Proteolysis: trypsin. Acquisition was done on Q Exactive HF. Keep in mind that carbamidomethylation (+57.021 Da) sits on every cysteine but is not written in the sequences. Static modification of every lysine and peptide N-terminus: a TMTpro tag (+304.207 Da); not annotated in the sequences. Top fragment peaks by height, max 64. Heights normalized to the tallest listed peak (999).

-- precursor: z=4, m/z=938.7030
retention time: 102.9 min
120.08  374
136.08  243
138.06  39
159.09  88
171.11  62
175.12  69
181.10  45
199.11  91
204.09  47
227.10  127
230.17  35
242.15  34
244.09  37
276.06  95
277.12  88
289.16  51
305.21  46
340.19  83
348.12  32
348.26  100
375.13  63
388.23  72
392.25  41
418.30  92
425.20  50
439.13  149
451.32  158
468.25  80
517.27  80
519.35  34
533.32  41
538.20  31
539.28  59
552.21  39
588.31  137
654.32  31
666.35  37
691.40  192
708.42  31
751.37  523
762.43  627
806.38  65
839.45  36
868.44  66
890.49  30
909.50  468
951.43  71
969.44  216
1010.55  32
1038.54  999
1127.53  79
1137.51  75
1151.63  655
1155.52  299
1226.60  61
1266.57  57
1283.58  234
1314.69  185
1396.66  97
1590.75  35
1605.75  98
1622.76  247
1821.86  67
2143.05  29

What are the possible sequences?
{"LTGDAFELYCDVVGSPTPEIQWW[Dioxidation]YAEVNR": 0.90}

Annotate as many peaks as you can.
- 175.12: y(1)
- 289.16: y(2)
- 388.23: y(3)
- 517.27: y(4)
- 588.31: y(5)
- 751.37: y(6)
- 969.44: y(7)
- 1155.52: y(8)
- 1283.58: y(9)
- 1396.66: y(10)
- 1622.76: y(12)
- 418.30: b(1)
- 519.35: b(2)
- 691.40: b(4)
- 762.43: b(5)
- 909.50: b(6)
- 1038.54: b(7)
- 1151.63: b(8)
- 1314.69: b(9)
- 951.43: y(7)-H2O
- 1137.51: y(8)-H2O
- 1266.57: y(9)-NH3
- 1010.55: a(7)
- 171.11: int PT-CO
- 181.10: int PT-H2O
- 199.11: int PT
- 227.10: int PE
- 242.15: int IQ
- 244.09: int GDA
- 276.06: int CD
- 277.12: int FE
- 340.19: int PEI
- 375.13: int CDV
- 425.20: int PTPE
- 439.13: int YCD
- 468.25: int PEIQ
- 538.20: int YCDV
- 552.21: int LYCD
- 654.32: int PEIQW
- 666.35: int PTPEIQ
- 120.08: imm F
- 136.08: imm Y
- 159.09: imm W
- 305.21: whole tag